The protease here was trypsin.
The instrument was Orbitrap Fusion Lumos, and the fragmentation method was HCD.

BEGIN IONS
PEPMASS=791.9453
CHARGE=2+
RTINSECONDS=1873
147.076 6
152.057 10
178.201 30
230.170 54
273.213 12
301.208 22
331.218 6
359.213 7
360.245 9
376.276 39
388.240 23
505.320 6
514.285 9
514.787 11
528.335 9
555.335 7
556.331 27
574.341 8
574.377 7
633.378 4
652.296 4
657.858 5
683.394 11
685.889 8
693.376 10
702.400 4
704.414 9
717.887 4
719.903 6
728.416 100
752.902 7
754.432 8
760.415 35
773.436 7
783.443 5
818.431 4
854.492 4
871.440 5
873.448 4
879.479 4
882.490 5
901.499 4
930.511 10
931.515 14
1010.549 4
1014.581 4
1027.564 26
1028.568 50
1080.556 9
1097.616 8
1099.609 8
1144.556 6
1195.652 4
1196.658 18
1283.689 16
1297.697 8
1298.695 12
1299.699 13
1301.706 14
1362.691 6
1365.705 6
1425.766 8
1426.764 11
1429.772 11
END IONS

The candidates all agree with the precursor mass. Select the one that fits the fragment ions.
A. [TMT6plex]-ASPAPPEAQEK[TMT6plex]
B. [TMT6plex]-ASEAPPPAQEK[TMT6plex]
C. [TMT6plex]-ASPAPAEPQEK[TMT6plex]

The answer is A. The counts of b and y ions that match are 12 for A, 8 for B and 10 for C.

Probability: 99%
Fragment assignments:
mz,ion
230.170,cleaved tag
273.213,a1
301.208,b1
360.245,a2
376.276,y1
388.240,b2
505.320,y2
514.285,y7++
514.787,y7++ isotope
528.335,a4
556.331,b4
633.378,y3
652.296,int(PPEAQE)
704.414,y4
879.479,b7
930.511,y6
1027.564,y7
1195.652,y9